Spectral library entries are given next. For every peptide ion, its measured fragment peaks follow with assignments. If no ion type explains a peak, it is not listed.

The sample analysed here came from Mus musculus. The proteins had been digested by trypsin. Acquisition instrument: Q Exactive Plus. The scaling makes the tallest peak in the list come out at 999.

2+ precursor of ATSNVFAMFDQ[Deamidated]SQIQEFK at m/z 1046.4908
145.097 90 a2
147.113 115 y1
173.092 341 b2
202.082 124 int SN
219.113 58 int FA
242.149 98 int QI
258.107 82 int QE
294.181 204 y2
301.150 244 int SNV
356.157 195 b4-18
374.166 114 b4
405.212 212 y3-18
423.225 91 y3
445.242 243 a5
455.224 83 b5-18
456.213 195 b5-17
473.233 427 b5
534.253 116 y4-17
551.282 107 y4
620.307 200 b6
664.358 198 y5
674.310 74 b7-17
879.449 229 y7
1008.510 274 y8
1123.530 360 y9
1270.597 568 y10
1401.637 648 y11
1472.677 661 y12
1619.754 999 y13
1718.818 76 y14
P(correct): 0.95

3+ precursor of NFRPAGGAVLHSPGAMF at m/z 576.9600
120.081 999 immonium F
129.066 33 int AG
155.082 57 int PG
166.086 548 y1
171.113 49 int AV
225.099 61 int HS
226.119 112 int PAG
234.123 29 a2
242.112 31 int SPG
297.126 60 y2
418.219 32 b3
560.806 85 b11^2
604.321 228 b12^2
681.359 109 b14^2
707.868 73 b15-18^2
716.880 99 b15^2
743.392 52 a8
771.391 53 b8
870.458 119 b9
955.549 61 a10
983.542 340 b10
1120.602 96 b11
1207.638 31 b12
1208.651 31 b12+i
P(correct): 0.99

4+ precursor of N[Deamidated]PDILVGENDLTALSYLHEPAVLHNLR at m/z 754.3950
213.086 245 b2
213.159 58 int LV
227.175 110 int IL
229.118 62 int DI
230.077 71 int ND
251.150 38 int LH
267.108 99 int HE
301.113 48 int GEN
310.103 65 b3-18
326.171 127 int PDI
328.113 907 b3
342.203 47 int DIL
343.160 42 int NDL
380.192 48 int LHE
402.245 72 y3
413.202 246 a4
416.140 117 int GEND
439.256 76 int PDIL
441.197 425 b4
460.275 46 y8^2
526.289 76 a5
539.305 161 y4
554.281 431 b5
593.328 94 y10^2
649.872 46 y11^2
652.388 136 y5
653.348 269 b6
710.375 42 b7
731.402 37 y12^2
751.456 51 y6
774.917 169 y13^2
822.493 41 y7
831.458 155 y14^2
839.416 58 b8
866.976 226 y15^2
917.500 361 y16^2
919.545 999 y8
974.045 106 y17^2
1031.560 65 y18^2
1048.589 284 y9
1068.484 105 b10
1088.576 56 y19^2
1089.079 95 y19^2+i
1181.606 121 y21^2
1185.648 299 y10
1298.740 92 y11
1461.798 42 y12
1548.829 51 y13
P(correct): 0.95

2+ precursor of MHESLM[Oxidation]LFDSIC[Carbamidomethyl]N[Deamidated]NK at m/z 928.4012
129.102 271 y1-18
130.086 77 y1-17
133.043 27 immonium C(cam)
147.113 117 y1
241.111 132 a2
243.144 27 y2-18
244.129 95 y2-17
261.128 36 int LM[Oxidation]
261.156 941 y2
267.108 48 int HE
269.106 999 b2
376.182 230 y3
380.136 33 b3-18
390.109 38 int C[Carbamidomethyl]N[Deamidated]N
398.149 451 b3
408.192 27 int M[Oxidation]LF
467.168 86 b4-18
485.181 46 b4
518.200 33 y4-18
519.189 83 y4-17
536.212 218 y4
580.256 96 b5-18
598.263 119 b5
649.290 28 y5
681.302 72 b6-64
736.327 149 y6
745.300 126 b6
794.386 45 b7-64
851.348 133 y7
858.379 99 b7
998.423 136 y8
1005.457 30 b8
1056.477 40 b9-64
1111.501 118 y9
1120.483 70 b9
1194.551 101 y10-64
1258.556 43 y10
1371.632 35 y11
1458.662 83 y12
1531.654 43 b13-64
1570.691 27 y13-17
1587.703 104 y13
P(correct): 0.99